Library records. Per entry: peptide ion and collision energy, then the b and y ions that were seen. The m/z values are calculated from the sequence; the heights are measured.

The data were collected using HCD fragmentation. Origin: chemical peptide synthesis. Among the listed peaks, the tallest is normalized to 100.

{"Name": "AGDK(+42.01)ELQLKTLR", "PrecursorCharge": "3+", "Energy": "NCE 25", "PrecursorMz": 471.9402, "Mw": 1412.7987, "peak_mz": [129.066, 175.119, 244.093, 259.176, 288.203, 315.719, 379.748, 389.251, 414.198, 436.290, 500.811, 517.346, 543.241, 585.864, 630.430, 643.377, 656.325, 671.888, 758.488, 784.384, 871.572, 897.468, 1000.615], "ab": [17, 2, 8, 3, 2, 5, 8, 13, 5, 25, 51, 10, 6, 53, 9, 81, 4, 100, 4, 3, 3, 1, 2], "ion": ["b2", "y1", "b3", "y4 2+", "y2", "y5 2+", "y6 2+", "y3", "b4", "y7 2+", "y8 2+", "y4", "b5", "y9 2+", "y5", "y10 2+", "b6", "y11 2+", "y6", "b7", "y7", "b8", "y8"]}

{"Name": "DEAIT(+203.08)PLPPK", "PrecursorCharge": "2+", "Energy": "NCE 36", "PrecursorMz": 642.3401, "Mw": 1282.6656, "peak_mz": [147.113, 244.166, 245.077, 316.114, 341.218, 429.198, 454.302, 551.355], "ab": [2, 11, 16, 18, 100, 5, 2, 18], "ion": ["y1", "y2", "b2", "b3", "y3", "b4", "y4", "y5"]}

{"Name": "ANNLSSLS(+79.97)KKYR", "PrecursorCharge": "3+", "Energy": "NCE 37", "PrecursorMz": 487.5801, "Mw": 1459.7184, "peak_mz": [175.119, 186.087, 297.690, 300.130, 338.182, 466.277, 524.763, 581.305, 594.372, 700.362, 761.371, 874.455], "ab": [100, 91, 5, 32, 65, 66, 19, 16, 39, 7, 13, 8], "ion": ["y1", "b2", "y4 2+", "b3", "y2", "y3", "y8 2+", "y9 2+", "y4", "b7", "y5", "y6"]}

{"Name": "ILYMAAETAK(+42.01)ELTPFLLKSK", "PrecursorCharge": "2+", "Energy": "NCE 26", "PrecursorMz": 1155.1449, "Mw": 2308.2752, "peak_mz": [227.175, 234.145, 362.240, 390.239, 475.324, 592.316, 663.353, 792.396, 832.529, 895.009, 933.577, 960.529, 1042.061, 1046.661, 1098.603, 1175.703, 1263.629, 1345.809, 1416.846, 1517.894, 1646.936, 1717.974, 1789.011], "ab": [19, 16, 20, 20, 24, 21, 44, 16, 100, 25, 75, 22, 77, 47, 14, 64, 40, 76, 42, 76, 59, 21, 24], "ion": ["b2", "y2", "y3", "b3", "y4", "b5", "b6", "b7", "y7", "y16 2+", "y8", "y17 2+", "y18 2+", "y9", "y19 2+", "y10", "b11", "y11", "y12", "y13", "y14", "y15", "y16"]}

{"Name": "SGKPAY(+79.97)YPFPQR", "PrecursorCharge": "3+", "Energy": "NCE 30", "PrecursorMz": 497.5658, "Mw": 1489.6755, "peak_mz": [175.119, 200.619, 273.156, 303.178, 322.679, 342.641, 400.230, 424.173, 441.246, 472.699, 547.299, 609.771, 644.352, 684.275, 807.415, 847.339, 1091.460], "ab": [11, 11, 1, 3, 11, 5, 100, 4, 4, 10, 20, 2, 48, 25, 2, 49, 1], "ion": ["y1", "y3 2+", "b3", "y2", "y5 2+", "b6 2+", "y3", "b7 2+", "b5", "b8 2+", "y4", "y9 2+", "y5", "b6", "y6", "b7", "b9"]}

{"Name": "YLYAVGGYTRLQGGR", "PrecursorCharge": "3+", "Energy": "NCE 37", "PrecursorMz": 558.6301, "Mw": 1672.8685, "peak_mz": [175.119, 277.155, 289.162, 394.230, 417.220, 440.218, 475.762, 504.273, 511.255, 530.305, 532.783, 582.318, 617.836, 699.368, 755.910, 1007.538], "ab": [8, 23, 5, 1, 4, 4, 1, 6, 1, 6, 44, 38, 50, 100, 11, 1], "ion": ["y1", "b2", "y3", "y7 2+", "y4", "b3", "y8 2+", "y9 2+", "b4", "y5", "y10 2+", "y11 2+", "y12 2+", "y13 2+", "y14 2+", "y9"]}

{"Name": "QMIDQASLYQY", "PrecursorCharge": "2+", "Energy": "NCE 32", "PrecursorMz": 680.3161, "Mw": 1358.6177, "peak_mz": [182.081, 260.106, 310.140, 373.190, 488.217, 616.276, 687.313, 774.345, 887.429], "ab": [100, 30, 52, 17, 39, 17, 26, 52, 43], "ion": ["y1", "b2", "y2", "b3", "b4", "b5", "b6", "b7", "b8"]}

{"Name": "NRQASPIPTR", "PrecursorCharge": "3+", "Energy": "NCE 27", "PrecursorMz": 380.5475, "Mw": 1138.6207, "peak_mz": [175.119, 187.113, 200.109, 235.627, 271.151, 276.167, 279.143, 292.182, 327.670, 373.219, 399.210, 470.247, 486.303, 557.279, 583.356, 670.388, 767.416], "ab": [11, 6, 3, 2, 3, 4, 11, 3, 12, 100, 10, 18, 4, 42, 37, 1, 2], "ion": ["y1", "y3 2+", "b3 2+", "b4 2+", "b2", "y2", "b5 2+", "y5 2+", "b6 2+", "y3", "b3", "b4", "y4", "b5", "y5", "y6", "b7"]}

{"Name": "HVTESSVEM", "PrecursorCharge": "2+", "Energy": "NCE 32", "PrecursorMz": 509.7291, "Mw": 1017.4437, "peak_mz": [150.058, 237.135, 279.101, 338.182, 467.225, 554.257, 641.289, 740.357, 869.400], "ab": [100, 54, 12, 11, 20, 18, 64, 36, 27], "ion": ["y1", "b2", "y2", "b3", "b4", "b5", "b6", "b7", "b8"]}

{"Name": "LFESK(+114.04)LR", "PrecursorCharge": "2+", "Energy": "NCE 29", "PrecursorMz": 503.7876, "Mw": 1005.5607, "peak_mz": [175.119, 261.160, 288.203, 390.202, 447.246, 530.341, 617.373, 746.416, 893.484], "ab": [5, 19, 5, 2, 12, 5, 38, 100, 31], "ion": ["y1", "b2", "y2", "b3", "y6 2+", "y3", "y4", "y5", "y6"]}